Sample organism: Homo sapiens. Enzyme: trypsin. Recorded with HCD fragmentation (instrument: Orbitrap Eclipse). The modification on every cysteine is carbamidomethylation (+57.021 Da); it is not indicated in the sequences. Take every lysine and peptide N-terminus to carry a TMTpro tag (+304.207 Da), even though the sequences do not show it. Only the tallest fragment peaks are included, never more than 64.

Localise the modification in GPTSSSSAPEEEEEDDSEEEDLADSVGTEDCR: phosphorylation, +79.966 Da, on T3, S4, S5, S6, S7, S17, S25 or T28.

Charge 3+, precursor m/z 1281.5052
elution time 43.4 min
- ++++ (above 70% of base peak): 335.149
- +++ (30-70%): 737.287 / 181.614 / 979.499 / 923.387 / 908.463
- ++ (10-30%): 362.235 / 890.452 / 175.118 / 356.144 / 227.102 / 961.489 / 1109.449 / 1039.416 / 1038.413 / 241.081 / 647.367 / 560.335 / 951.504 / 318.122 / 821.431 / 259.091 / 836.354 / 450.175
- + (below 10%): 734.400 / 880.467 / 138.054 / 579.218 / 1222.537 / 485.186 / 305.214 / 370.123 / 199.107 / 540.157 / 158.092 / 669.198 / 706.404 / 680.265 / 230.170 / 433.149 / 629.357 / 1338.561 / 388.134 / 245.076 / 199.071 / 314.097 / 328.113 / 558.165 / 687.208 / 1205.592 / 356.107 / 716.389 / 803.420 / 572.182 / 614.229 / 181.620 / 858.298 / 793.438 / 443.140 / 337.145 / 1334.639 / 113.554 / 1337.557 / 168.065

Position of the modification: S17. Written out: GPTSSSSAPEEEEEDDS[Phospho]EEEDLADSVGTEDCR. Modification at S17 explains y8 at 923.387, y9 at 1038.413 and y10 at 1109.449; modification at S25 does not. Localization to S17 is in line with b7 at 908.463, b8 at 979.499 and b10 at 1205.592; localization to S7 is not. Placement on S17 fits b6 at 821.431, b7 at 908.463 and b8 at 979.499; placement on S6 does not.

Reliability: 99%
What each peak is: 158.092 y1-NH3 | 175.118 y1 | 199.107 int(PT) | 227.102 int(PE) | 241.081 int(EE-H2O) | 245.076 int(ED) | 259.091 int(EE) | 305.214 cleaved tag | 318.122 y2-NH3 | 335.149 y2 | 356.144 int(PEE) | 362.235 b1 | 370.123 int(EEE-H2O) | 388.134 int(EEE) | 433.149 y3-NH3 | 450.175 y3 | 485.186 int(PEEE) | 560.335 b3 | 579.218 y4 | 614.229 int(PEEEE) | 629.357 b4-H2O | 647.367 b4 | 680.265 y5 | 706.404 a5 | 716.389 b5-H2O | 734.400 b5 | 737.287 y6 | 793.438 a6 | 803.420 b6-H2O | 821.431 b6 | 836.354 y7 | 880.467 a7 | 890.452 b7-H2O | 908.463 b7 | 923.387 y8 | 951.504 a8 | 961.489 b8-H2O | 979.499 b8 | 1038.413 y9 | 1039.416 y9+i | 1109.449 y10 | 1205.592 b10 | 1222.537 y11 | 1334.639 b11 | 1337.557 y12 | 1338.561 y12+i